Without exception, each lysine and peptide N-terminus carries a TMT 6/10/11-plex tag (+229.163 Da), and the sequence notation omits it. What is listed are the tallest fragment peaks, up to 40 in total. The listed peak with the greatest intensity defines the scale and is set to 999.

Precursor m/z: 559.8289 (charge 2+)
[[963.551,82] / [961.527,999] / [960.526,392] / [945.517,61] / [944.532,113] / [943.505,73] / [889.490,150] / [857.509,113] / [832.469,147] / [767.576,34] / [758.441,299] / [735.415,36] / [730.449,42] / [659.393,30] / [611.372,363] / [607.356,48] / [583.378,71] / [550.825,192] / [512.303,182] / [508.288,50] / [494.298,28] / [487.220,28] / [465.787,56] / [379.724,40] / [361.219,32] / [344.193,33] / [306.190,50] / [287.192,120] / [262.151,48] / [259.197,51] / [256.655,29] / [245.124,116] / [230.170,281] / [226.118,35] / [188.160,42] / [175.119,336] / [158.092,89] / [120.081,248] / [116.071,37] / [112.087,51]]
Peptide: GPQVFVSR
Chance of being right: 0.99
Could also be: none found
Modified residues: only the fixed ones
Molecular formula: C48[13C]4H84N13[15N]O13
Protein: Transcription termination/antitermination protein NusA (nusA, A0A853J2B6)
Stretches of unproven order: none
Peaks accounted for: y1 = 175.119, y2 = 262.151, y3 = 361.219, y4 = 508.288, y5 = 607.356, y6 = 735.415, y7 = 832.469, b1 = 287.192, b3 = 512.303, b4 = 611.372, b5 = 758.441, b6 = 857.509, b7 = 944.532, y1-NH3 = 158.092, y2-NH3 = 245.124, y3-NH3 = 344.193, a1 = 259.197, a4 = 583.378, a5 = 730.449, p-H2O^2+ = 550.825, int(PQ) = 226.118, immonium R-NH3 = 112.087, immonium F = 120.081, whole tag = 230.170

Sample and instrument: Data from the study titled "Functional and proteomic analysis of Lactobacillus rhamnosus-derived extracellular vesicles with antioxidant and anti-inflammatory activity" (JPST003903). The sample material stems from Lacticaseibacillus rhamnosus. Sample conditions: strain: BS-Pro-8 (KCTC 15876BP); material: bacterial vesicles (extracellular vesicles and cell-derived vesicles, pooled); method: TMT 6-plex, nano-LC C18, Orbitrap Exploris 480; tmt channels: extracellular vesicles and cell-derived vesicles. Proteins were digested with trypsin. MS/MS fragmentation: HCD.